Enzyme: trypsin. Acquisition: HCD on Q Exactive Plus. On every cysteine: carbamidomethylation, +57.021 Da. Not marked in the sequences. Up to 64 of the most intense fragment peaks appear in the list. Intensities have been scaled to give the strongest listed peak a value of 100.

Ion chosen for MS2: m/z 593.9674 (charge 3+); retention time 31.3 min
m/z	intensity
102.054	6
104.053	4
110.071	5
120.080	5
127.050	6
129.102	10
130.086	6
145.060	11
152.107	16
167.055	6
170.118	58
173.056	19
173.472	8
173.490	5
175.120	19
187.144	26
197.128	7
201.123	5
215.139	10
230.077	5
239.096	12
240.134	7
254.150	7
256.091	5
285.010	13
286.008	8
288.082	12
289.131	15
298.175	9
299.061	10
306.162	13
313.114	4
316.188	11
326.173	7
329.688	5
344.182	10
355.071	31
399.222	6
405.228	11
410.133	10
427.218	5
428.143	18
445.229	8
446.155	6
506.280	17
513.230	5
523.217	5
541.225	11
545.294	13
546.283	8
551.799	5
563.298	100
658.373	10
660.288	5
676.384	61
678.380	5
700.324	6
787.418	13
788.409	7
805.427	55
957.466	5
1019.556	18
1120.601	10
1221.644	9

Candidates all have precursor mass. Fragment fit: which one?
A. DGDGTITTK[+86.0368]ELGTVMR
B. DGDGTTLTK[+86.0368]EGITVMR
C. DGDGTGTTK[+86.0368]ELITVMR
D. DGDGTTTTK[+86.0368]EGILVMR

Chosen: A (DGDGTITTK[+86.0368]ELGTVMR). b and y ion matches: 14 for A, 12 for B, 7 for C and 6 for D.

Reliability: fairly confident, 90%
Fragment annotation: 102.05 Imm-E, 104.05 Imm-M, 145.06 a2+, 173.06 b2+, 175.12 y1+, 187.14 internal TI-CO, 197.13 internal TI-H2O, 201.12 internal TV, 215.14 internal TI, 230.08 internal GDG, 288.08 b3+, 289.13 y2-NH3+, 298.18 internal TK[+86.0368]-H2O, 306.16 y2+, 316.19 internal TK[+86.0368], 326.17 internal K[+86.0368]E-H2O, 329.69 y6-H2O++, 344.18 internal K[+86.0368]E, 405.23 y3+, 427.22 internal TK[+86.0368]E-H2O, 428.14 b5-H2O+, 445.23 internal TK[+86.0368]E, 446.16 b5+, 506.28 y4+, 541.23 b6-H2O+, 545.29 y5-H2O+, 546.28 internal TTK[+86.0368]E, 551.80 y9-H2O++, 563.30 y5+, 658.37 y6-H2O+, 660.29 b7+, 676.38 y6+, 787.42 y7-H2O+, 788.41 y7-NH3+, 805.43 y7+, 957.47 b9-H2O+, 1019.56 y8+, 1120.60 y9+, 1221.64 y10+